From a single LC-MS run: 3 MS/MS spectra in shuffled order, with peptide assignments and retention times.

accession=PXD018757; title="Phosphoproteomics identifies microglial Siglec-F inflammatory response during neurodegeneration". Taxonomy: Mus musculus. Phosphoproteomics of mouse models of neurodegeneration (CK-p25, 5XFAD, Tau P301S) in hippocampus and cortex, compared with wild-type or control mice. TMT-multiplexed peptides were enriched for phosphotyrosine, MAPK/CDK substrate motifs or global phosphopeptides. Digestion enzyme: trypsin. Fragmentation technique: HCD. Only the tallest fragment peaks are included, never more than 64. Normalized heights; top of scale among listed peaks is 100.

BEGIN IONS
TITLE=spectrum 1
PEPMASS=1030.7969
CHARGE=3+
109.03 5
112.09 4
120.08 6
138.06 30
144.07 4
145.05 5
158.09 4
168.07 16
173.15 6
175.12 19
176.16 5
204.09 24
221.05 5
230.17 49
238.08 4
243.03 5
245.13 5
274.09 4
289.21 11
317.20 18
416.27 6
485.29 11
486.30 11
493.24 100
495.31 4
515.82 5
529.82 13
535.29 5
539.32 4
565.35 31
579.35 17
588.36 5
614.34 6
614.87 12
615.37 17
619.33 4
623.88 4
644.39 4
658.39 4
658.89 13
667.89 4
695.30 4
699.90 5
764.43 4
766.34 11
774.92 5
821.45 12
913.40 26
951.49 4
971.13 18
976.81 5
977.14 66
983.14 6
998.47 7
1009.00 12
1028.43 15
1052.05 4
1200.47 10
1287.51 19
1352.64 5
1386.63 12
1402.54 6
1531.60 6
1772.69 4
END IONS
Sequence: [TMT6plex]-SVS[Phospho]K[TMT6plex]ESVASM[Oxidation]GADSGDDFASDGSSSR
Assignment confidence: strong, 95%
Fragment matches: 112.09 (imm(R-NH3)), 120.08 (imm(F)), 158.09 (y1-NH3), 175.12 (y1), 230.17 (tag ion), 245.13 (y2-NH3), 289.21 (a1), 317.20 (b1), 416.27 (b2), 485.29 (b3-H3PO4), 486.30 (b5-H3PO4++), 493.24 (y5), 529.82 (b6-H3PO4++), 535.29 (b5++), 579.35 (b7-H3PO4++), 614.87 (b8-H3PO4++), 615.37 (b8-H3PO4++ M+1), 619.33 (b7-H2O++), 658.39 (b9-H3PO4++), 695.30 (y7), 766.34 (y8), 913.40 (y9), 1028.43 (y10), 1287.51 (y13), 1402.54 (y14)
RT: 72.4 min

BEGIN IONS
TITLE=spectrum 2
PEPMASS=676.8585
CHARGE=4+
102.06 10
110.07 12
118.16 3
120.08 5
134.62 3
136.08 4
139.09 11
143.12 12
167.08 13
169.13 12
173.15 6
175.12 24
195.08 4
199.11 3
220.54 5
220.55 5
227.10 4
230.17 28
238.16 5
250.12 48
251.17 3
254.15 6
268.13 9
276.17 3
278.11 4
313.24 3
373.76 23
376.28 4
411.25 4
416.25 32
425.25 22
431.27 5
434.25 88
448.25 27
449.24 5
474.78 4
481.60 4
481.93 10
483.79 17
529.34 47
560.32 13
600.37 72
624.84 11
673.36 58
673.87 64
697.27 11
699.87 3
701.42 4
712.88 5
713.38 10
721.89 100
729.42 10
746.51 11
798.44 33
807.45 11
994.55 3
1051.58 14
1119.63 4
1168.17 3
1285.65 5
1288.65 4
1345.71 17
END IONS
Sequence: [TMT6plex]-WLAES[Phospho]PVGLPPEEEDK[TMT6plex]LTR
Assignment confidence: very strong, 99%
Fragment matches: 102.06 (imm(E)), 175.12 (y1), 199.11 (internal PE-CO), 227.10 (internal PE), 230.17 (tag ion), 254.15 (internal PVG), 276.17 (y2), 373.76 (y4++), 416.25 (b1), 431.27 (y5++), 449.24 (y9+++), 481.60 (y10+++), 529.34 (b2), 560.32 (y7++), 600.37 (b3), 624.84 (y8++), 673.36 (y9++), 673.87 (y9++ M+1), 697.27 (internal PPEEED), 701.42 (a4), 712.88 (y10-H2O++), 713.38 (y10-NH3++), 721.89 (y10++), 729.42 (b4), 746.51 (y4), 798.44 (b5-H3PO4), 994.55 (b7-H3PO4), 1051.58 (b8-H3PO4), 1119.63 (y7), 1345.71 (y9)
RT: 121.4 min

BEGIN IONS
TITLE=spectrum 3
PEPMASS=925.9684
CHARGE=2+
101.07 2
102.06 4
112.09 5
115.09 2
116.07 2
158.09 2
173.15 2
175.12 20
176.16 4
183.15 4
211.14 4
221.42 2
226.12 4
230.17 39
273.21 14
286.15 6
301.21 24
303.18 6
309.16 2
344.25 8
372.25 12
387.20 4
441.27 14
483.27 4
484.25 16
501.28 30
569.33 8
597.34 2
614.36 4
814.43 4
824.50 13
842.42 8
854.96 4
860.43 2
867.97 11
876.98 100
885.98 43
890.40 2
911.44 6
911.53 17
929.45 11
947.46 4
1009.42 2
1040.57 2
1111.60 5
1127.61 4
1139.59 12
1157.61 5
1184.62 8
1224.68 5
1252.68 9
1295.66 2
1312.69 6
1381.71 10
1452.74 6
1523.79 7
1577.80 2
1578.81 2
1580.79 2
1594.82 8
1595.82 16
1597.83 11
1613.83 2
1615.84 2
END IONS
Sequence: [TMT6plex]-AAS[Phospho]QGSESPLLPTQR
Assignment confidence: very strong, 99%
Fragment matches: 101.07 (imm(Q)), 102.06 (imm(E)), 112.09 (imm(R-NH3)), 158.09 (y1-NH3), 175.12 (y1), 183.15 (internal PL-CO), 211.14 (internal PL), 230.17 (tag ion), 273.21 (a1), 286.15 (y2-NH3), 301.21 (b1), 303.18 (y2), 344.25 (a2), 372.25 (b2), 387.20 (y3-NH3), 441.27 (b3-H3PO4), 483.27 (y4-H2O), 484.25 (y4-NH3), 501.28 (y4), 569.33 (b4-H3PO4), 597.34 (y5-NH3), 614.36 (y5), 824.50 (y7), 842.42 (b7-H3PO4), 876.98 (prec-H3PO4++), 911.53 (y8), 929.45 (b8-H3PO4), 1009.42 (b8-H2O), 1040.57 (y9), 1127.61 (y10), 1139.59 (b10-H3PO4), 1184.62 (y11), 1252.68 (b11-H3PO4), 1295.66 (y12-NH3), 1312.69 (y12), 1381.71 (y13-H3PO4), 1452.74 (y14-H3PO4)
RT: 70.2 min